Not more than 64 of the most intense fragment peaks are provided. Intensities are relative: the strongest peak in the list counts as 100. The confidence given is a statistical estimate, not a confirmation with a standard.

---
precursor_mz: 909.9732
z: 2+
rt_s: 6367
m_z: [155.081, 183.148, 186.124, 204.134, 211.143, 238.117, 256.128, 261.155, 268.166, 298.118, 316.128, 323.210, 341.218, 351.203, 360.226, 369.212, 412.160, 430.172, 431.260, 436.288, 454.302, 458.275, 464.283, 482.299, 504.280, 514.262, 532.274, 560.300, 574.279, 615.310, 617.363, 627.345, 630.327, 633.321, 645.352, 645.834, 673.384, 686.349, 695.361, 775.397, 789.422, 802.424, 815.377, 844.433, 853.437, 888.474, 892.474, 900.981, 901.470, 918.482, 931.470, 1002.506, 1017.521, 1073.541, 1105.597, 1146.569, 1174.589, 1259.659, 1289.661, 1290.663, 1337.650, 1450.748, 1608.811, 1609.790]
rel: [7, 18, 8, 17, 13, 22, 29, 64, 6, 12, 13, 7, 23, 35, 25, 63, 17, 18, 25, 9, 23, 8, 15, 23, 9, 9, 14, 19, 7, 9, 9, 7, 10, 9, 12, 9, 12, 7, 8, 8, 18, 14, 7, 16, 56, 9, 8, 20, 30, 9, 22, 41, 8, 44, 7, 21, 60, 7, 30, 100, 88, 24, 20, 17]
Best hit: LPGTIYTAAEEIEAVGGK, 99%
Modifications: none
Calculated monoisotopic mass: 1817.9411 Da
Bonds covered: 16 of 17
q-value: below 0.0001
Assignments: 155.08 int. PG | 183.15 a2 | 186.12 y2-H2O | 204.13 y2 | 211.14 b2 | 238.12 int. PGT-H2O | 256.13 int. PGT | 261.16 y3 | 268.17 b3 | 341.22 a4 | 351.20 b4-H2O | 360.23 y4 | 369.21 b4 | 431.26 y5 | 454.30 a5 | 464.28 b5-H2O | 482.30 b5 | 532.27 int. PGTIY | 560.30 y6 | 617.36 a6 | 627.35 b6-H2O | 633.32 int. PGTIYT | 645.35 b6 | 673.38 y7 | 802.42 y8 | 844.43 y17-H2O^2+ | 853.44 y17^2+ | 888.47 b9 | 900.98 parent-H2O^2+ | 901.47 parent-NH3^2+ | 931.47 y9 | 1002.51 y10 | 1017.52 b10 | 1073.54 y11 | 1146.57 b11 | 1174.59 y12 | 1259.66 b12 | 1337.65 y13 | 1450.75 y14 | 1608.81 y16

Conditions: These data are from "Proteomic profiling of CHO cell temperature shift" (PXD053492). The sample under study is from Cricetulus griseus. The study asks how lowering culture temperature changes the proteome of a monoclonal antibody-producing CHO-K1 cell line. Shake-flask cultures were grown at 37 °C, and after 48 h some flasks were shifted to 31 °C while the others stayed at 37 °C. Cells were sampled for label-free LC-MS/MS proteomics. Sample details: strain: CHO-K1 (monoclonal antibody producing); material: cells; medium: SFM-II; treatment: 37 °C (no shift). Digestion protease: trypsin. Tandem mass spectra were obtained on Orbitrap Eclipse by means of HCD fragmentation.